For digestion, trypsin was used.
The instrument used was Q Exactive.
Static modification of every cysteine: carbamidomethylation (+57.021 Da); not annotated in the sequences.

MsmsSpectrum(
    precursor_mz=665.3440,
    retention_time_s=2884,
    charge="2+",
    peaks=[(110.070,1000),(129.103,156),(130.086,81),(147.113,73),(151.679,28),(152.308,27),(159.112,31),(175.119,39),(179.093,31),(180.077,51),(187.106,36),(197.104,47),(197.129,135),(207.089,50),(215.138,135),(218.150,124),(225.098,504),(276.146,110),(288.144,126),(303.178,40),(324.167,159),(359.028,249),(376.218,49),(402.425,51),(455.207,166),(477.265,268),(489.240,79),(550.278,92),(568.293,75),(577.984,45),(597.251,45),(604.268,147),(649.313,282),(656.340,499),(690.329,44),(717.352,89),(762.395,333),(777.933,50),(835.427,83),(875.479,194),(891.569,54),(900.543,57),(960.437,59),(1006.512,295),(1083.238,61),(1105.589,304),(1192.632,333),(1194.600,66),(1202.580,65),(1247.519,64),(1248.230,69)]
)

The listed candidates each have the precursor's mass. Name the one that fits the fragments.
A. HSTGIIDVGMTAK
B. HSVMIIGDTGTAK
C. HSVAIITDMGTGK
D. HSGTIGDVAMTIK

(B)
Number of matched b and y ions: 5 for A, 14 for B, 6 for C and 4 for D.

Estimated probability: 99%
Interpreted peaks:
* 110.07 = imm. H
* 129.10 = y1-H2O
* 130.09 = y1-NH3
* 147.11 = y1
* 159.11 = int SV-CO
* 187.11 = int SV
* 197.10 = a2
* 207.09 = b2-H2O
* 218.15 = y2
* 225.10 = b2
* 324.17 = b3
* 376.22 = y4
* 455.21 = b4
* 477.27 = y5
* 550.28 = b5-H2O
* 568.29 = b5
* 649.31 = y7
* 656.34 = p-H2O 2+
* 762.40 = y8
* 835.43 = b8-H2O
* 875.48 = y9
* 1006.51 = y10
* 1105.59 = y11
* 1192.63 = y12
Looks chimeric with: ELENELDGEQR (2+), giving y1 175.12, y2 303.18, y4 489.24, y5 604.27, y6 717.35, y8 960.44